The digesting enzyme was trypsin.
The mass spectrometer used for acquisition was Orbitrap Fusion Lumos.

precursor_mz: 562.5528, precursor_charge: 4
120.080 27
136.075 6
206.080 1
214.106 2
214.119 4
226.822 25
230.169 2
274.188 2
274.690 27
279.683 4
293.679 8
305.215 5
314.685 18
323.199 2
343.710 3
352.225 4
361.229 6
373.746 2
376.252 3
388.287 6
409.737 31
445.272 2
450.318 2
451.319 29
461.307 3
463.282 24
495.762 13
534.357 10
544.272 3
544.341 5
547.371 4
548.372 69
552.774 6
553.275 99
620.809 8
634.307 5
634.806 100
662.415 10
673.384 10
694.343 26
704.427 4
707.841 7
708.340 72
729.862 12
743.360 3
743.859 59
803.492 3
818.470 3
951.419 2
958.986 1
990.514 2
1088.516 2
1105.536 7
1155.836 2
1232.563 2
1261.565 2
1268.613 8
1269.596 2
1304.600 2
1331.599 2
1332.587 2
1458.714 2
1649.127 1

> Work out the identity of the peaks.
451.319 = y_1 | 548.372 = y_2 | 274.690 = y_2(2+) | 662.415 = y_3 | 352.225 = b_3(2+) | 818.470 = b_4 | 409.737 = b_4(2+) | 990.514 = b_6 | 495.762 = b_6(2+) | 1105.536 = b_7 | 553.275 = b_7(2+) | 1268.613 = b_8 | 634.806 = b_8(2+) | 708.340 = b_9(2+) | 743.859 = b_10(2+) | 323.199 = y_3-NH3(2+) | 343.710 = b_3-NH3(2+) | 1088.516 = b_7-NH3 | 544.272 = b_7-H2O(2+) | 214.119 = internal VN | 120.080 = immonium F | 136.075 = immonium Y | 305.215 = tag ion

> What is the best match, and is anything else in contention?
(tmtpro)-RLEN(deam)GDDYFAVNPK(tmtpro) (high)

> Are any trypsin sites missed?
It contains 1, located after R1.

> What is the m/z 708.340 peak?
Identity of m/z 708.340: b_9(2+) - the first 9 residues (RLENGDDYF), charge 2+.

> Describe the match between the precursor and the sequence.
From the calculated m/z, 562.5530, an error of -0.3 ppm follows.

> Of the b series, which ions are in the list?
b3, b4, b6, b7, b8, b9 and b10.